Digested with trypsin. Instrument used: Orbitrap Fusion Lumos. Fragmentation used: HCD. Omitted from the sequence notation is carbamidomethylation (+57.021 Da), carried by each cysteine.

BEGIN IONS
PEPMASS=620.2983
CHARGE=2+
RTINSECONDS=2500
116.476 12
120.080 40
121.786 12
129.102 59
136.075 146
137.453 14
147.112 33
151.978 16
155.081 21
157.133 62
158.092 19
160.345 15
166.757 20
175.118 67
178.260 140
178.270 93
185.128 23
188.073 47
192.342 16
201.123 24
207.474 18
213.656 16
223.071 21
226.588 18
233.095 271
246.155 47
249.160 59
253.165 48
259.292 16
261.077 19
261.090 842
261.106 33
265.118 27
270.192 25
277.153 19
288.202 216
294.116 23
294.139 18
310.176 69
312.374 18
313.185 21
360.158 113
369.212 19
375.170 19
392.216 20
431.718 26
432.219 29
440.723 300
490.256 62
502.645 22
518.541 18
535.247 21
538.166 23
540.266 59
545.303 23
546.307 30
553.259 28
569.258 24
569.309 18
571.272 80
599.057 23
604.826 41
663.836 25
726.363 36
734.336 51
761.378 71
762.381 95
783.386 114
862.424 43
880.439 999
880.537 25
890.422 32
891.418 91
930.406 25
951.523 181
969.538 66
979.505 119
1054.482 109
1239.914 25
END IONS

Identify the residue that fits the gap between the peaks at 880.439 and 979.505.
Gap: 99.066 | Match: valine (V) | Residue mass: 99.068

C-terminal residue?
Lysine, K.

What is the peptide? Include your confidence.
MEVPGSVTEYK
Estimated confidence: 99%

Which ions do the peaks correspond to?
880.439  y8
261.090  b2
440.723  y8 2+
233.095  a2
136.075  Y immonium
979.505  y9
783.386  y7
360.158  b3
571.272  internal PGSVTE
310.176  y2
490.256  y9 2+
129.102  y1-H2O
540.266  y4
862.424  y8-H2O
726.363  y6
147.112  y1
431.718  y8-H2O 2+
201.123  internal VT
155.081  internal PG
Probable co-eluting peptide: ALYESELADAR, charge 2, m/z 619.31; its peaks: y1 175.118, b2 185.128, y2 246.155, y4 432.219, y5 545.303, y7 761.378, y8 890.422